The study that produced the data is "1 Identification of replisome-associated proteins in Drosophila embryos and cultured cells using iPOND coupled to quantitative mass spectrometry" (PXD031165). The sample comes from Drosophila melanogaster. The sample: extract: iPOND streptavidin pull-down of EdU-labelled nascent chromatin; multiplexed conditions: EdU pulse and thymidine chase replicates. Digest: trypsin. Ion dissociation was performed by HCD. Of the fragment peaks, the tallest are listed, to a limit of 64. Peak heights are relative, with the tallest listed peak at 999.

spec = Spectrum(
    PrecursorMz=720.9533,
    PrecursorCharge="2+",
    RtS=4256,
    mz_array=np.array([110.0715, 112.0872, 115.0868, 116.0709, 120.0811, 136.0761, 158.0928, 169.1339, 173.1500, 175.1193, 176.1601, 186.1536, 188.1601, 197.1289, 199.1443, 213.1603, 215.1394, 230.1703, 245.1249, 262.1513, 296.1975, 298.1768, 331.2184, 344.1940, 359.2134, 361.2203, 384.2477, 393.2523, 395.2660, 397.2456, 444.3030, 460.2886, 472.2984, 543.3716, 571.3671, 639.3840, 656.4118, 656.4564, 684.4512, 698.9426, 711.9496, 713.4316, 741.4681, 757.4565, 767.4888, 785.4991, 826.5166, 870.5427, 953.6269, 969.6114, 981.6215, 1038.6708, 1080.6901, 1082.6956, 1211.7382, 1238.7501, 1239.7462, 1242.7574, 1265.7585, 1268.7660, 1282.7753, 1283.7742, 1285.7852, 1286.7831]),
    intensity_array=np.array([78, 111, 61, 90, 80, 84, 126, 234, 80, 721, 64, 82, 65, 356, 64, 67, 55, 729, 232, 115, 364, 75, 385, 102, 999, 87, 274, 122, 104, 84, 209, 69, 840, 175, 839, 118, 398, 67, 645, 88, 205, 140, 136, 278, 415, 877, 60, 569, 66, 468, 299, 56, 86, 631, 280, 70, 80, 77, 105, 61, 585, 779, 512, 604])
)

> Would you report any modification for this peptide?
Yes. On the peptide: a TMT 6/10/11-plex tag on the N-terminus.

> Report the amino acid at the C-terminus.
R, that is, arginine.

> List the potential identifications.
[TMT6plex]-ELVLTPVVVSR
Conf.: very strong, 99%
Other candidates: nothing close

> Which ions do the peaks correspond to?
ion	m/z
y1	175.1193
y2	262.1513
y3	361.2203
y4	460.2886
y6	656.4118
y7	757.4565
y8	870.5427
y9	969.6114
y10	1082.6956
b1	359.2134
b2	472.2984
b3	571.3671
b4	684.4512
b5	785.4991
b7	981.6215
b8	1080.6901
y1-NH3	158.0928
y2-NH3	245.1249
y3-NH3	344.1940
y6-NH3	639.3840
b5-H2O	767.4888
a1	331.2184
a2	444.3030
a3	543.3716
a4	656.4564
a7	953.6269
precursor-H2O++	711.9496
int(PV-CO)	169.1339
int(PV)	197.1289
int(VV)	199.1443
int(LV)	213.1603
int(LT)	215.1394
int(PVV)	296.1975
int(TPV)	298.1768
int(PVVV)	395.2660
int(TPVV)	397.2456
imm(R-NH3)	112.0872
tag ion	230.1703

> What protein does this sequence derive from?
Actin-related protein 2/3 complex subunit 4 (Arpc4, Q9VMH2), residues 45 to 55.

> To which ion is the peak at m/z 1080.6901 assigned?
Assignment for m/z 1080.6901: b8, i.e. the first 8 residues (ELVLTPVV), charge 1+.

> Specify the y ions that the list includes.
y1, y2, y3, y4, y6, y7, y8, y9 and y10.